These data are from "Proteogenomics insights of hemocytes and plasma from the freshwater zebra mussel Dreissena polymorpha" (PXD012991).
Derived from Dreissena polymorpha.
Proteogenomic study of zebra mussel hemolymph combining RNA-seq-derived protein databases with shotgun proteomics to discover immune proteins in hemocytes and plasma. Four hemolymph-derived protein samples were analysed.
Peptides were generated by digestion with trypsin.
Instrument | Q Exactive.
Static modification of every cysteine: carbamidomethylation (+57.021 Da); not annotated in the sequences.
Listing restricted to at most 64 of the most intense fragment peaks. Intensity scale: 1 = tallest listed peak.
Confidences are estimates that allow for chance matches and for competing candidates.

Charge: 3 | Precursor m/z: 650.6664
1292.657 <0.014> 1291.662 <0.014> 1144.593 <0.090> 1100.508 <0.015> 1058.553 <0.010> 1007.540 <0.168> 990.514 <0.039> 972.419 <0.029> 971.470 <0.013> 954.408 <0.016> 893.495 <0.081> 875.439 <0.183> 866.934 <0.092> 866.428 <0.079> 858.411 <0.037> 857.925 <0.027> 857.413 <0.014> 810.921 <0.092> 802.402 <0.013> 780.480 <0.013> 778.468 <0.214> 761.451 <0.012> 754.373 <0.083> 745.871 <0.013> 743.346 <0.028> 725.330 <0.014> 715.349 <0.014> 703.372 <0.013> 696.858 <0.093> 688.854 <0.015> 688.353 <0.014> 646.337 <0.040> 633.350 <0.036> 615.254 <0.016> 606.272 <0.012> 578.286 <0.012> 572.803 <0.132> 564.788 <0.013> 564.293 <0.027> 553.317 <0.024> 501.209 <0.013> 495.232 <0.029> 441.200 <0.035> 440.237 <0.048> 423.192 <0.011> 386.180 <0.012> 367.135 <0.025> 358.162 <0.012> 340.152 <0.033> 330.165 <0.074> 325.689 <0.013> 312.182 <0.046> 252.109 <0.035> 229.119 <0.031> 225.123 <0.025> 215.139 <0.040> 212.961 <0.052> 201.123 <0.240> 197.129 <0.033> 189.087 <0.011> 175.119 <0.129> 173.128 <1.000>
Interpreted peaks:
y1: 175.119
y2: 312.182
y3: 440.237
y4: 553.317
y5 2+: 325.689
y6: 778.468
y7: 893.495
y8: 1007.540
y9: 1144.593
y9 2+: 572.803
y10: 1291.662
y10 2+: 646.337
y11 2+: 696.858
y12 2+: 754.373
y13 2+: 810.921
y14 2+: 875.439
b2: 201.123
b3: 330.165
y5-NH3: 633.350
y6-NH3: 761.451
y8-NH3: 990.514
y9-NH3 2+: 564.293
y11-NH3 2+: 688.353
y13-NH3 2+: 802.402
y14-H2O 2+: 866.428
y14-NH3 2+: 866.934
a2: 173.128
internal-VE: 229.119
internal-HN: 252.109
internal-ELD-H2O: 340.152
internal-ELD: 358.162
internal-HND: 367.135
internal-TFH: 386.180
internal-HNDK: 495.232
internal-DTFH: 501.209
y11-NH3 2+ 13C: 688.854
y10 13C: 1292.657
Candidates:
- TVELDTFHNDKPIQHR, secure
Modifications: none | Chemical formula: C85H132N26O27 | Calculated monoisotopic mass: 1948.9755 Da | Mass error: +0.9 ppm | Intensity explained: 86% | Bonds covered: 14 of 15 | From protein: Actin-modulator (DPMN_004108, A0A9D4RVD9) | Species: Dreissena polymorpha | Measured neutral mass: 1948.977 Da